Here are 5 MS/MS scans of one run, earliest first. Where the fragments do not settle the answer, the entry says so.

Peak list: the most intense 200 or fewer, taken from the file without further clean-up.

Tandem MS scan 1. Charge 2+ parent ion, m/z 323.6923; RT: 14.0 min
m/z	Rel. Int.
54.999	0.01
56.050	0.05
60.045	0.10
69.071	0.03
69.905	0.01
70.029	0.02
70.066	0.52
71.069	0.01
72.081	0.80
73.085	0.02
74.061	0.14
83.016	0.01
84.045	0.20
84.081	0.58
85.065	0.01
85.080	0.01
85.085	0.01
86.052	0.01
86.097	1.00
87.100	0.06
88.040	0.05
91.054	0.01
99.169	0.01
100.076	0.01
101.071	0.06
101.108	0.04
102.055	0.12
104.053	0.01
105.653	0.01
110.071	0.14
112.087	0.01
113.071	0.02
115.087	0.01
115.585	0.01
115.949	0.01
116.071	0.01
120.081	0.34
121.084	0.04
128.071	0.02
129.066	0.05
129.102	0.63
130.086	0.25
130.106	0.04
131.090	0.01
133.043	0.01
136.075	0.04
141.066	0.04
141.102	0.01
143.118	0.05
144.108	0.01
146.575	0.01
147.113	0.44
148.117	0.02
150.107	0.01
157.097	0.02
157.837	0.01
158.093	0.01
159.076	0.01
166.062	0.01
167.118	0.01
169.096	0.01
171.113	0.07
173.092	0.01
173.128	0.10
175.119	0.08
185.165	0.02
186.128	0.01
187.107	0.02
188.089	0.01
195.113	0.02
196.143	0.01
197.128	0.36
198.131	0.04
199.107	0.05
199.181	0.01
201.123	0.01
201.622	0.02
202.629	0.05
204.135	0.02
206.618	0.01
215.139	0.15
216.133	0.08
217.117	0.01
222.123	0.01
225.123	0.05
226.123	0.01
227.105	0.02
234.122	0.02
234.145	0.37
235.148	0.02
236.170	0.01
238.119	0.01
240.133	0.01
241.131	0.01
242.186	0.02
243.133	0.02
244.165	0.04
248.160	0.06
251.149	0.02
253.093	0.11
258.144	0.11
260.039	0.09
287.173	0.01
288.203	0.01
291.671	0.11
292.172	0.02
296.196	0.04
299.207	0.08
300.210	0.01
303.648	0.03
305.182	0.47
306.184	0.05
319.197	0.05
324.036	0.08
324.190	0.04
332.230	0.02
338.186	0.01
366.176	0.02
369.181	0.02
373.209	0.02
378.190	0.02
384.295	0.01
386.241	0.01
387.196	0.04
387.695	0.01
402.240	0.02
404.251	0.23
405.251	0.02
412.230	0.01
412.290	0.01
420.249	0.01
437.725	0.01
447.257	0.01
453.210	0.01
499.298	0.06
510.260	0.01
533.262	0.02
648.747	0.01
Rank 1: unassigned

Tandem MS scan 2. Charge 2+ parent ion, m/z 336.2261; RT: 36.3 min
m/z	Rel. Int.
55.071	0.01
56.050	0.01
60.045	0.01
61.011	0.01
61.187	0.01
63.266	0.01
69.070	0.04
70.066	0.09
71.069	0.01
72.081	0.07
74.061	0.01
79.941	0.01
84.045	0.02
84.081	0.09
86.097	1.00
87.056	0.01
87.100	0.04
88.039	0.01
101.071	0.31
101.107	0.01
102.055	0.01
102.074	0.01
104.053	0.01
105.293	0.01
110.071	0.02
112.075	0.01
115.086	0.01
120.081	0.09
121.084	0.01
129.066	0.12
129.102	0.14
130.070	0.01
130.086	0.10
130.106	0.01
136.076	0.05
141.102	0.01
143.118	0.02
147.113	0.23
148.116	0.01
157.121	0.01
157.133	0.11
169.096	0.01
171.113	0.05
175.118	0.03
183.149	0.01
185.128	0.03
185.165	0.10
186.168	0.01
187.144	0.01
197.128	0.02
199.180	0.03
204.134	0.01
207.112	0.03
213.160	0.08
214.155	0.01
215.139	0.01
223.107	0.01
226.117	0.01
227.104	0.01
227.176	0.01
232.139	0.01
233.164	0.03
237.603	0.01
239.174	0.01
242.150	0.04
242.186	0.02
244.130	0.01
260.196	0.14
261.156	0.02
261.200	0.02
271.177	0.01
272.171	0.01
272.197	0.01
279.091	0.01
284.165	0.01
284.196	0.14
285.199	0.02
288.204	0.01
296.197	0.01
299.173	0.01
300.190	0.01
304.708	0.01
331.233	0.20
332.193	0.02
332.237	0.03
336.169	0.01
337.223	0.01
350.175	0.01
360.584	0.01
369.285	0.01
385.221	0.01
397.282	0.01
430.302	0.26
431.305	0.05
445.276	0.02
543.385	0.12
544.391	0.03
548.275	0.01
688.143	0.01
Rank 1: GAIVAIK - 0.75
Explained peaks: Imm-V (72.081) | Imm-K-NH3 (84.081) | Imm-L/I (86.097) | Imm-L/I 13C (87.100) | a2 (101.071) | Imm-K (101.107) | a2 13C (102.074) | b2 (129.066) | y1-H2O (129.102) | b2 13C (130.070) | y1-NH3 (130.086) | y1-H2O 13C (130.106) | VA-CO internal (143.118) | y1 (147.113) | y1 13C (148.116) | AI-CO internal (157.133) | VA internal (171.113) | AI internal (185.128) | IV-CO internal (185.165) | IV-CO internal 13C (186.168) | IV internal (213.160) | a3 (214.155) | b3 (242.150) | y2-H2O (242.186) | y2 (260.196) | y2 13C (261.200) | y5 2+ (272.197) | AIV internal (284.196) | AIV internal 13C (285.199) | y3 (331.233) | y3 13C (332.237) | IVAI internal (397.282) | y4 (430.302) | y4 13C (431.305) | y5 (543.385) | y5 13C (544.391)

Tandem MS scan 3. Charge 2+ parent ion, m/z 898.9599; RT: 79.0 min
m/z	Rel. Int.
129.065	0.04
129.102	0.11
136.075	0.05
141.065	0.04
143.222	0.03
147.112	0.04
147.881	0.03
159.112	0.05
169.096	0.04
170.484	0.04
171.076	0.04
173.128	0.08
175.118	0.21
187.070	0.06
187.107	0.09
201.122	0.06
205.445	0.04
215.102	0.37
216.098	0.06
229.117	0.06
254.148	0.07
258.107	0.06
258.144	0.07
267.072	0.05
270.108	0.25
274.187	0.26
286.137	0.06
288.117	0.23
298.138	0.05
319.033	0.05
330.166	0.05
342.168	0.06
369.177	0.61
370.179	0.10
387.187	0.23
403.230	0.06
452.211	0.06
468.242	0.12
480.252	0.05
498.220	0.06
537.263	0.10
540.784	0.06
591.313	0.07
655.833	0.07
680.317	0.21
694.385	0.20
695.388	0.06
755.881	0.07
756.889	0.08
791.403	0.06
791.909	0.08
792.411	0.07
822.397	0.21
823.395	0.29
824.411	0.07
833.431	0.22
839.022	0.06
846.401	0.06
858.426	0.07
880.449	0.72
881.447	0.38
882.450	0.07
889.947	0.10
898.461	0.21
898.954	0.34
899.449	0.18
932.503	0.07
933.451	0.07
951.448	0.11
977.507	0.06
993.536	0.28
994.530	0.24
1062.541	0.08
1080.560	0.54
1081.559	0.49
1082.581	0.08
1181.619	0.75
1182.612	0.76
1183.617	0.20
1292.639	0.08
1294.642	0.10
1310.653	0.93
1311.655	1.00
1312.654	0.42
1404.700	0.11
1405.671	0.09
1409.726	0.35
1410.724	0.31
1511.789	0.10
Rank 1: no confident match
A peptide near this m/z would explain some peaks: VDATVETSLGEKYEVR (2+), giving y1 (175.118) | b2 (215.102) | y2 (274.187) | b4 (387.187) | y3 (403.230) | y5 (694.385) | y7 (880.449) | y8 (993.536) | y10 (1181.619) | y11 (1310.653) | y12 (1409.726)

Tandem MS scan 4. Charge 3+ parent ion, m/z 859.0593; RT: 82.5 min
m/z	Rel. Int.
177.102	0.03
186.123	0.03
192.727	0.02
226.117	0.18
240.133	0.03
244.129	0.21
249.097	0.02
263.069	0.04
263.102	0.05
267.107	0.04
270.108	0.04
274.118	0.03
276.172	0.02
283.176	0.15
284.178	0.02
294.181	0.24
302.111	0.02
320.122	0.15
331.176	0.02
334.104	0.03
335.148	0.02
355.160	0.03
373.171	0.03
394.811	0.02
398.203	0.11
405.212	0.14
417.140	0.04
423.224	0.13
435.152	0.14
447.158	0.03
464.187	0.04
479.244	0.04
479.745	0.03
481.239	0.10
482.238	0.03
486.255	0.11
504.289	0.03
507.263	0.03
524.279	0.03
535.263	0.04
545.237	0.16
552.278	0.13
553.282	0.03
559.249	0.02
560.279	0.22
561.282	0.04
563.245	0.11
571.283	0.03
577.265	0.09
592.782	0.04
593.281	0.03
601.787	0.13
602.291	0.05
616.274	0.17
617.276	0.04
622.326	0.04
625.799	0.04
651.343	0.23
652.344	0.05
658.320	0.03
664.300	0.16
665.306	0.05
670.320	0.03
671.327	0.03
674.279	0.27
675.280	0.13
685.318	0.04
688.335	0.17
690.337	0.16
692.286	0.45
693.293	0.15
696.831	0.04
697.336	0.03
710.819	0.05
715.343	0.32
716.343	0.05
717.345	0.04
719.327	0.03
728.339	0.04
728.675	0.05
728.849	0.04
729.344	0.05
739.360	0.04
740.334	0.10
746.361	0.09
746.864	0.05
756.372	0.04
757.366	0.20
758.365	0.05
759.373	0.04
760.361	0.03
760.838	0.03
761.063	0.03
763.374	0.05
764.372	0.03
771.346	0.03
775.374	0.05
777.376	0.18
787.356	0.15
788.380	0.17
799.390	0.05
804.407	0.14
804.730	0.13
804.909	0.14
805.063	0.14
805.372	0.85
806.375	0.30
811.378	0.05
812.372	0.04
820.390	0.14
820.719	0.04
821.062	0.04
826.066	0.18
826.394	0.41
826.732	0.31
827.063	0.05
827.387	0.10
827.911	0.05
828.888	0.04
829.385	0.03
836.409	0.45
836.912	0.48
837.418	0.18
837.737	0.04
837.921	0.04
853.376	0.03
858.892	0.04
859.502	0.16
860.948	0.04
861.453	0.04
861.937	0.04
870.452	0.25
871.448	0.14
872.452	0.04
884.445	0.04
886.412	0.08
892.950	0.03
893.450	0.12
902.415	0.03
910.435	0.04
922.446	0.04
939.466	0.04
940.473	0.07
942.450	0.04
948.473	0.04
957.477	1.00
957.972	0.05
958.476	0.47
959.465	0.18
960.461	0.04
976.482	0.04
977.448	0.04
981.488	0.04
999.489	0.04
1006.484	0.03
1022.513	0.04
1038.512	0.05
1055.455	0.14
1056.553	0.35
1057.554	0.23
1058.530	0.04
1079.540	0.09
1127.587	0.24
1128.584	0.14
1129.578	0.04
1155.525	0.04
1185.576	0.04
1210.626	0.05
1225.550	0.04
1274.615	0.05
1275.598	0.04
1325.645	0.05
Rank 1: no reliable match

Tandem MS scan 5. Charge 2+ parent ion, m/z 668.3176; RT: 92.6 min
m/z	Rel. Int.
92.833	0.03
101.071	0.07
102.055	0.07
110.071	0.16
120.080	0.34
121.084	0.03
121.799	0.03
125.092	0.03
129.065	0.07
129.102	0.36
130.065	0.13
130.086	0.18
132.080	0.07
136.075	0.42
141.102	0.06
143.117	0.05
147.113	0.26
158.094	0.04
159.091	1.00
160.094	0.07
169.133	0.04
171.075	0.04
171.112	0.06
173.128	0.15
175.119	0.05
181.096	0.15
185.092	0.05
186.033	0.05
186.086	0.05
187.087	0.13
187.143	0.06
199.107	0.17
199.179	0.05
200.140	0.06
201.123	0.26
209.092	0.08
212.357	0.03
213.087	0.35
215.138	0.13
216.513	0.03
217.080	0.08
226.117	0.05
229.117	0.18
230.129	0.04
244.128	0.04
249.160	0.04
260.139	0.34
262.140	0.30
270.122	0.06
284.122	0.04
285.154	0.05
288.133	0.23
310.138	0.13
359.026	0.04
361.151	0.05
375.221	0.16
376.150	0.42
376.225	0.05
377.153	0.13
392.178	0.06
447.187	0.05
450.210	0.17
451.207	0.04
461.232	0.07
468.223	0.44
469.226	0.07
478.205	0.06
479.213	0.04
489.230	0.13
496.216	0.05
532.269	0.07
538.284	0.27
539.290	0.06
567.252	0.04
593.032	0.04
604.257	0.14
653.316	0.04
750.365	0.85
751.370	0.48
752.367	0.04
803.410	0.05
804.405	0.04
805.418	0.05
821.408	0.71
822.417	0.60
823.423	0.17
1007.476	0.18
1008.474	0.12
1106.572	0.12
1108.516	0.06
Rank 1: no peptide assigned

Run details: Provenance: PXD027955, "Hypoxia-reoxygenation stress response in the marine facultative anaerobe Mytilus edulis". The sample was taken from Mytilus edulis. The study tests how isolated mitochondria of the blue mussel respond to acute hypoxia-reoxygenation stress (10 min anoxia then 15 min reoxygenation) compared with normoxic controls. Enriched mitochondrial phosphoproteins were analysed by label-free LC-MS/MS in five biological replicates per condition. Digestive gland mitochondria; Pro-Q Diamond phosphoprotein enrichment; short SDS-PAGE, in-gel reduction, alkylation, trypsin digestion, StageTip cleanup; nano-LC reversed phase ESI-MS/MS on Q Exactive Plus, label-free. Conditions of this sample: material: digestive gland mitochondria; extract: phosphoprotein enrichment; treatment: hypoxia-reoxygenation (10 min anoxia, 15 min reoxygenation). The digestion used trypsin.